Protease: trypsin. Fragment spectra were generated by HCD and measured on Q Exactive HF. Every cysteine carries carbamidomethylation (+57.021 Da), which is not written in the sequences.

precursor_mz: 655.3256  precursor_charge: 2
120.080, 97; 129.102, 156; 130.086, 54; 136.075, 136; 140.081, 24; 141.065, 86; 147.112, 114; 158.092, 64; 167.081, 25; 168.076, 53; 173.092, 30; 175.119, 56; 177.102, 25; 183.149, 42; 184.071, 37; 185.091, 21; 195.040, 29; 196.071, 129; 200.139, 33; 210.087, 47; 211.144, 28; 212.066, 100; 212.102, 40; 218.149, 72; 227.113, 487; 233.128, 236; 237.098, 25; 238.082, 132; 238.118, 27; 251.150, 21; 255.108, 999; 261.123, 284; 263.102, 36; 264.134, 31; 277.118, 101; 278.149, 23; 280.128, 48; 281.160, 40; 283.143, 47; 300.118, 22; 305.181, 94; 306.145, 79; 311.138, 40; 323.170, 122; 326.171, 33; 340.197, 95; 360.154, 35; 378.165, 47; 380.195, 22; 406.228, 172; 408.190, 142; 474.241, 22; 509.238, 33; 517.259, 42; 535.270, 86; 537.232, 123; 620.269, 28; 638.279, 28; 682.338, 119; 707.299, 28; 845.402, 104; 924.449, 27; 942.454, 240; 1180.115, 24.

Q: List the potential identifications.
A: {"[+26.0157]-NNIPYFETSAK": 0.85}

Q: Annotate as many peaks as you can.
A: [(147.112, "y1"), (218.149, "y2"), (305.181, "y3"), (406.228, "y4"), (535.270, "y5"), (682.338, "y6"), (845.402, "y7"), (942.454, "y8"), (141.065, "b1"), (255.108, "b2"), (129.102, "y1-H2O"), (130.086, "y1-NH3"), (200.139, "y2-H2O"), (517.259, "y5-H2O"), (924.449, "y8-H2O"), (237.098, "b2-H2O"), (238.082, "b2-NH3"), (227.113, "a2"), (340.197, "a3"), (183.149, "internal-IP-CO"), (211.144, "internal-IP"), (233.128, "internal-PY-CO"), (261.123, "internal-PY"), (277.118, "internal-FE"), (283.143, "internal-YF-CO"), (311.138, "internal-YF"), (360.154, "internal-FET-H2O"), (378.165, "internal-FET"), (408.190, "internal-PYF"), (537.232, "internal-PYFE"), (638.279, "internal-PYFET"), (120.080, "imm. F"), (136.075, "imm. Y")]

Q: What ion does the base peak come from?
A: At m/z 255.108 the ion is b2, which denotes the first 2 residues (NN), charge 1+.

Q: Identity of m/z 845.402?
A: The peak at m/z 845.402 comes from y7, that is, the last 7 residues (YFETSAK), charge 1+.

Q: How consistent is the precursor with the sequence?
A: The computed m/z is 655.3248; the error is therefore +1.2 ppm.